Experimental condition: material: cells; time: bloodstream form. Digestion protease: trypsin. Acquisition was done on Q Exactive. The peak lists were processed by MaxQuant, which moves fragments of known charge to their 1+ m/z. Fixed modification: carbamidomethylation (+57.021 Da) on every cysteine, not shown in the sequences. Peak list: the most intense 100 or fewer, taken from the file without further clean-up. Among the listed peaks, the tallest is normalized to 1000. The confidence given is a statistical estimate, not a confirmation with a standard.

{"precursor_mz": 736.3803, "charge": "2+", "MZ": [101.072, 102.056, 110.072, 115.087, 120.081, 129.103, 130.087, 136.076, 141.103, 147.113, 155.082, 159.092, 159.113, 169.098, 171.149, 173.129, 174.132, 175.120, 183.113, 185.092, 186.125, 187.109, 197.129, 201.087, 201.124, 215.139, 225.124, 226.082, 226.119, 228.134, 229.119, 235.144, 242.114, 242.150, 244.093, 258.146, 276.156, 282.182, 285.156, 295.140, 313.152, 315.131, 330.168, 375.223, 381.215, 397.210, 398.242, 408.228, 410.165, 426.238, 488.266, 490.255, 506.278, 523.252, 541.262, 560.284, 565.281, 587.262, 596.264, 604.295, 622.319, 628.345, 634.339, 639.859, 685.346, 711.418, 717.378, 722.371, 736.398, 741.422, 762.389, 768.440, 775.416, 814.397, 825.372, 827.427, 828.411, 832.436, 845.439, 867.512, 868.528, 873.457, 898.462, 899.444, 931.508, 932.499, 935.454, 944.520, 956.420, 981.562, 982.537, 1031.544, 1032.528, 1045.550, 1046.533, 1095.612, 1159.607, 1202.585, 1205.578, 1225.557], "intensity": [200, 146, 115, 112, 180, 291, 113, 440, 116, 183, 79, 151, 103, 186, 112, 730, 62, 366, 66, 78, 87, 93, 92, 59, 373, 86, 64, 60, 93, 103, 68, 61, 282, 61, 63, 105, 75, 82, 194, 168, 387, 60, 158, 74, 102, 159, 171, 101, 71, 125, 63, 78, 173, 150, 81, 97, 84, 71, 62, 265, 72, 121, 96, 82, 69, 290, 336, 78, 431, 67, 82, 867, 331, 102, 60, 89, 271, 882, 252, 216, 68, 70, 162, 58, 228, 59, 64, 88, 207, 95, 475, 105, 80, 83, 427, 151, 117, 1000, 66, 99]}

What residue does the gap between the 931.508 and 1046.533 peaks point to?
The gap comes to 115.025. The residue that fits is asparagine (N) with deamidation, residue mass 115.027.

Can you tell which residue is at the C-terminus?
R (arginine).

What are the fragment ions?
y1 at 175.120, y5 at 565.281, y7 at 775.416, y8 at 832.436, y9 at 931.508, y10 at 1046.533, y11 at 1159.607, b3 at 242.114, b4 at 313.152, b5 at 426.238, b6 at 541.262, y7-CH4SO at 711.418, y8-CH4SO at 768.440, y9-CH4SO at 867.512, y10-CH4SO at 982.537, y11-CH4SO at 1095.612, b4-H2O at 295.140, b5-H2O at 408.228, b6-H2O at 523.252, b7-H2O at 622.319, a4 at 285.156, a5 at 398.242, internal-GPA at 226.119, internal-PAL at 282.182, internal-PALN(deam) at 397.210

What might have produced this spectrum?
SGPALN(deam)VGPIATAM(ox)R
Confidence: 0.99

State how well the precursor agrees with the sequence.
Theory gives m/z 736.3823; the error is then -2.7 ppm.